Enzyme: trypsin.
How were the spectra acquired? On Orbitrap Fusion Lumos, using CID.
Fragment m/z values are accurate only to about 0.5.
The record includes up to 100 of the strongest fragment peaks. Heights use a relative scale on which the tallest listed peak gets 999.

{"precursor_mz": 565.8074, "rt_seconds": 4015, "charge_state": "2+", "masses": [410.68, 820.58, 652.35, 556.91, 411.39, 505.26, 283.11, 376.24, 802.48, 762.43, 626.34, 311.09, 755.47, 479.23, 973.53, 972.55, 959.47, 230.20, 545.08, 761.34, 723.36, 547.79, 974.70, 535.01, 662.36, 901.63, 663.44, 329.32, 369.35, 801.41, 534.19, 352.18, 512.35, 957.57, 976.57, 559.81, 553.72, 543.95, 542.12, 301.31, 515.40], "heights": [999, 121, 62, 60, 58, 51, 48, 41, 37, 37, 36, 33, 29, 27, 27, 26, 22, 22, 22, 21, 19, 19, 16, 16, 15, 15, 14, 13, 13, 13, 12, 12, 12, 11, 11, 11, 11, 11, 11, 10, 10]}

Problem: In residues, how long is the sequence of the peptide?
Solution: 7 residues long.

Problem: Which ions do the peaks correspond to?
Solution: 376.24 = y1, 505.26 = y2, 652.35 = y3, 820.58 = y5, 410.68 = y5++, 311.09 = b2, 479.23 = b4, 626.34 = b5, 755.47 = b6, 802.48 = y5-H2O, 283.11 = a2, 556.91 = precursor-H2O++

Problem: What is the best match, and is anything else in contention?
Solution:
1. YFPAFEK[+229.1629]	high

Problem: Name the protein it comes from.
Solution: Glutathione S-transferase A1 (GSTA1, P08263), residues 132 to 138 (shared; other genes: 3).

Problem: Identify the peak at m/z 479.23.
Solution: The annotation at m/z 479.23 is b4, which stands for the first 4 residues (YFPA), charge 1+.